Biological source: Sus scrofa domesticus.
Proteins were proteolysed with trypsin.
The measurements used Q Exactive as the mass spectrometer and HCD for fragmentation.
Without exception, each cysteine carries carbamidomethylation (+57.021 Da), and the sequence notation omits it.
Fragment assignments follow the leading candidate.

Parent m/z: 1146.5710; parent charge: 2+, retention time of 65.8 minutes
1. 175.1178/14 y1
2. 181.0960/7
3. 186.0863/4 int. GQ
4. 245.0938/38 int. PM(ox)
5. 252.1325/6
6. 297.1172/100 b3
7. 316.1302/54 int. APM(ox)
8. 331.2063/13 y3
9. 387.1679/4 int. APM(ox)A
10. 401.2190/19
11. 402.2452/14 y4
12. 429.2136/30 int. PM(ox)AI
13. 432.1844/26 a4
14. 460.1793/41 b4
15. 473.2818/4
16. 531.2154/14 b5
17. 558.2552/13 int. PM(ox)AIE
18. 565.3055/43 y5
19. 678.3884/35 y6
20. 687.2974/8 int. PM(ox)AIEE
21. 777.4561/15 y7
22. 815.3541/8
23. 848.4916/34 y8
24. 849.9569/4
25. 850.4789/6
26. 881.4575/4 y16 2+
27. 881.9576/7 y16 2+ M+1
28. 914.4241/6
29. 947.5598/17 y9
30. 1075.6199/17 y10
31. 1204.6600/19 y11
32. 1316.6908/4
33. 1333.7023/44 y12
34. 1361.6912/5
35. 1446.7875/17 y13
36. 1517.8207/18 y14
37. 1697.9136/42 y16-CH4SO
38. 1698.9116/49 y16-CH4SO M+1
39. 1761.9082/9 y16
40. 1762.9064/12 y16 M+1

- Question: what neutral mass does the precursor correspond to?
  Subtract 1.00728 from the m/z and multiply the result by 2: 2291.127 Da.

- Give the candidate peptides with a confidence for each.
  (pyro)-QGQYAPM(ox)AIEEQVAVIYAGVR
ID confidence: 99%